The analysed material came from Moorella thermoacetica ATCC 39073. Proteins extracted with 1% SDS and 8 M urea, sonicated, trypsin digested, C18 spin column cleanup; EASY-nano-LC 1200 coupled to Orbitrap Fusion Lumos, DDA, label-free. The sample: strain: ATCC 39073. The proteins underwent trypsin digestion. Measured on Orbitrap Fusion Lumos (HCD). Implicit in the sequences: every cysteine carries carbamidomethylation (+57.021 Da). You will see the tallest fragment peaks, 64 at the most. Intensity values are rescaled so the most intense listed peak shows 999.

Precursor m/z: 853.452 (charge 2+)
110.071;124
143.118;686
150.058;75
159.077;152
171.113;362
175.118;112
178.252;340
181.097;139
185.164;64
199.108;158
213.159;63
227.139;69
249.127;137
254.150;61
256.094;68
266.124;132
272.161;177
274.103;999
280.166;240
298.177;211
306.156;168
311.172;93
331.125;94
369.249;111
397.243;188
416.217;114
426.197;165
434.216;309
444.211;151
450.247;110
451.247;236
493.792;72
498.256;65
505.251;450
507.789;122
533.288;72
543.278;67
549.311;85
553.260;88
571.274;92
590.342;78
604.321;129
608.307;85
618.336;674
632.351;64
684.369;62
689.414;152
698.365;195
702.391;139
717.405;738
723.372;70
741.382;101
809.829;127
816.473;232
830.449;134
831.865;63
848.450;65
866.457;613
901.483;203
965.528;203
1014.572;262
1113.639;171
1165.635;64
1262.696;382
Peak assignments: int TGD = 274.103, a2 = 143.118, int PAHQAL = 618.336, y8 = 866.457, int PAHQA = 505.251, y12 = 1262.696, b2 = 171.113, int PAHQ = 434.216, int PTV-H2O = 280.166, int PTV = 298.177, y9 = 965.528, y6 = 698.365, int PTVV = 397.243, b3 = 272.161, int PAH = 306.156, b5-H2O = 426.197, b5 = 444.211, y2 = 249.127, immonium H = 110.071, a5 = 416.217, int HQAL = 450.247, b8 = 741.382, b4-H2O = 311.172, y1 = 150.058, b8-H2O = 723.372, int TGD-H2O = 256.094, y11 = 1165.635, b3-H2O = 254.150
Peptide call: GITGDPTVVPAHQALVM, probability 99%
Chemical formula: C75H124N20O23S
Monoisotopic mass: 1704.8869 Da
Explained intensity: 59%
Bond coverage: 9 of 16
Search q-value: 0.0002
Precursor neutral mass: 1704.889 Da